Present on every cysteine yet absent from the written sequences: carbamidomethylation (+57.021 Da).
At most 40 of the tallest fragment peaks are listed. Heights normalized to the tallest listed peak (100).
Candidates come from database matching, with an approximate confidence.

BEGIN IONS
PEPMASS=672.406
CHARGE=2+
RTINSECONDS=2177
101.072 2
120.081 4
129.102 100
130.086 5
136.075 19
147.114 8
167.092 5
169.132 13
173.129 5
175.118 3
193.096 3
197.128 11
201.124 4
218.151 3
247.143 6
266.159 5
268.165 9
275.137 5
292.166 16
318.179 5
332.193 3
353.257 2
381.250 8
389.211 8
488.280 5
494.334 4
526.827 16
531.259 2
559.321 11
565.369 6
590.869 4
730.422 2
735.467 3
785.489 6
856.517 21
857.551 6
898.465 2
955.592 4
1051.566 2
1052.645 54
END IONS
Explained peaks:
147.11	y(1)+
318.18	y(4)+
1052.65	y(12)+
526.83	y(12)++
590.87	y(13)++
292.17	b(2)+
389.21	b(3)+
488.28	b(4)+
559.32	b(5)+
785.49	b(7)+
856.52	b(8)+
955.59	b(9)+
129.10	y(1)-H2O+
130.09	y(1)-NH3+
275.14	b(2)-NH3+
169.13	int PV-CO
197.13	int PV
268.17	int PVA
381.25	int PVAL
494.33	int PVALL
565.37	int PVALLA
136.08	imm(Y)
Rank 1: YKPVALLAVAGGGK, secure, 99%
Modifications: none
Chemical formula: C63H106N16O16
Intensity explained: 85%
Protein: FMN-dependent NADPH-azoreductase (azr, O07529)
Species: Bacillus subtilis
Precursor neutral mass: 1342.797 Da

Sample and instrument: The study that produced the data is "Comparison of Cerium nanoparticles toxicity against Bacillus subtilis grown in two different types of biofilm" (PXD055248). Material from Bacillus subtilis was analysed. Peptides were generated by digestion with trypsin. Spectrometer: Q Exactive.